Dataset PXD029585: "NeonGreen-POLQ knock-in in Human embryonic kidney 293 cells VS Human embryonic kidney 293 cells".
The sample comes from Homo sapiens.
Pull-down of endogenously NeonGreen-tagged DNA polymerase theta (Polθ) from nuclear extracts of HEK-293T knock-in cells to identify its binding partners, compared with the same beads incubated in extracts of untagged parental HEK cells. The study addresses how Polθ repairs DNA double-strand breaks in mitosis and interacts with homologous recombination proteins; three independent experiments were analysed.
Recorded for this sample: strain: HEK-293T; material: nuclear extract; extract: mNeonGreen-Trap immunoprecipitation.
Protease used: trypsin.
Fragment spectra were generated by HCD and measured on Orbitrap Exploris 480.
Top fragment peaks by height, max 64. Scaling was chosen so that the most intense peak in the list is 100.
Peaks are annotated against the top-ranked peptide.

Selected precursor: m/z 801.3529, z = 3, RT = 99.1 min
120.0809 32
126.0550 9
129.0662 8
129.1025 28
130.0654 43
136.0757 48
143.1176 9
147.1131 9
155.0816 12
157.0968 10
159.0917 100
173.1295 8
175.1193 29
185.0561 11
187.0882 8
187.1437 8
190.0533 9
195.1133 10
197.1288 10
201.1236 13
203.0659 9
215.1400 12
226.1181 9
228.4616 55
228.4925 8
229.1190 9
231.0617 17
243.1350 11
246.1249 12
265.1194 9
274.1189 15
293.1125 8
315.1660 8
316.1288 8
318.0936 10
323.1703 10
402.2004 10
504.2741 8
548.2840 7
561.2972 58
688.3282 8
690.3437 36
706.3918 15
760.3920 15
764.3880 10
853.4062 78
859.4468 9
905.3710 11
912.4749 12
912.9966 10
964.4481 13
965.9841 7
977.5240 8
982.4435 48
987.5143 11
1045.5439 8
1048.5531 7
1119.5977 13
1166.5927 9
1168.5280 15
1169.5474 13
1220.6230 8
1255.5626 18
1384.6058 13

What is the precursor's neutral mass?
2401.037 Da, from (m/z − 1.00728) × 3.

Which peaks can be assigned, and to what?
{"y1": 175.1193, "y4": 504.2741, "y5": 561.2972, "y6": 690.3437, "y7": 853.4062, "y8": 982.4435, "y9": 1168.5280, "y10": 1255.5626, "y11": 1384.6058, "b2": 231.0617, "b3": 318.0936, "b8": 905.3710, "a2": 203.0659, "internal-SL-CO": 173.1295, "internal-SL": 201.1236, "internal-LE-CO": 215.1400, "internal-LE": 243.1350, "internal-SW-CO": 246.1249, "internal-EY-CO": 265.1194, "internal-SW": 274.1189, "internal-EY": 293.1125, "internal-SNL": 315.1660, "internal-WE": 316.1288, "internal-SSNL": 402.2004, "immonium Y": 136.0757, "immonium W": 159.0917}

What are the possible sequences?
DDSWSSNLLESWEYEGSLER
How sure: 99%

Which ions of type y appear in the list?
y1, y4, y5, y6, y7, y8, y9, y10 and y11.

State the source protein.
Zinc finger protein 184 (ZNF184, Q99676), residues 133 to 152.

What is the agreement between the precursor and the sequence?
The calculated m/z is 801.3521, so the error is +0.9 ppm.

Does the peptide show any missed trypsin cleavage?
The peptide contains none.